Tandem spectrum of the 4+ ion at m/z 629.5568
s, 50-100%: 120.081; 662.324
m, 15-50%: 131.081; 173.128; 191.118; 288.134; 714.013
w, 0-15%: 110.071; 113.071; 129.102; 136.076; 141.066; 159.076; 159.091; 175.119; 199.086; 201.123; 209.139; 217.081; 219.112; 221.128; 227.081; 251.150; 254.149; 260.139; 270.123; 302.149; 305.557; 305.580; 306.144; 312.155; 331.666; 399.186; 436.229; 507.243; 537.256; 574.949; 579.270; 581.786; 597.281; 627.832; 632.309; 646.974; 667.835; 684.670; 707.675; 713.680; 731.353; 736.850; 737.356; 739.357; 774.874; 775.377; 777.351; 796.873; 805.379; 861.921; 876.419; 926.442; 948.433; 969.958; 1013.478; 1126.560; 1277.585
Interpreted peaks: 175.119 is y1 +R, 436.229 is y3 +NF, 662.324 is y5 +PE, 331.666 is y5++, 777.351 is y6 +D, 876.419 is y7 +V, 1013.478 is y8 +H, 507.243 is y8++, 1126.560 is y9 +L, 627.832 is y10++ +K, 736.850 is y12++ +CD, 805.379 is y13++ +H, 537.256 is y13+++, 861.921 is y14++ +L, 574.949 is y14+++, 926.442 is y15++ +E, 969.958 is y16++ +S, 646.974 is y16+++, 684.670 is y17+++ +L, 713.680 is y18+++ +S, 737.356 is y19+++ +A, 159.076 is b2 +GT, 306.144 is b3 +F, 796.873 is y13-NH3++, 141.066 is b2-H2O, 288.134 is b3-H2O, 131.081 is a2, 173.128 is int(SL-CO), 191.118 is int(FA-CO), 201.123 is int(SL), 217.081 is int(SE), 219.112 is int(FA), 251.150 is int(LH), 312.155 is int(VDP), 110.071 is Imm-H, 120.081 is Imm-F, 714.013 is y18+++ 13C
Ranked matches: {"GTFASLSELHCDKLHVDPENFR": 0.99}
Modified residues: none
Calculated monoisotopic mass: 2514.1962 Da
Mass error: +0.8 ppm
Intensity explained: 84%
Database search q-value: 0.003
Precursor neutral mass: 2514.198 Da
Residues the ladder does not order: G1-T2, C11-D12, P18-E19, N20-F21

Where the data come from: Source organism: Mus musculus. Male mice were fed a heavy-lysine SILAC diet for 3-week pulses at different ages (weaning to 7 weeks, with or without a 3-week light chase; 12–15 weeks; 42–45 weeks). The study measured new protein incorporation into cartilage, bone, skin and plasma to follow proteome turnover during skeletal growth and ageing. Experimental condition: treatment: pulsed SILAC heavy lysine diet. Proteolytic enzyme: trypsin. For these spectra the fragmentation method was HCD.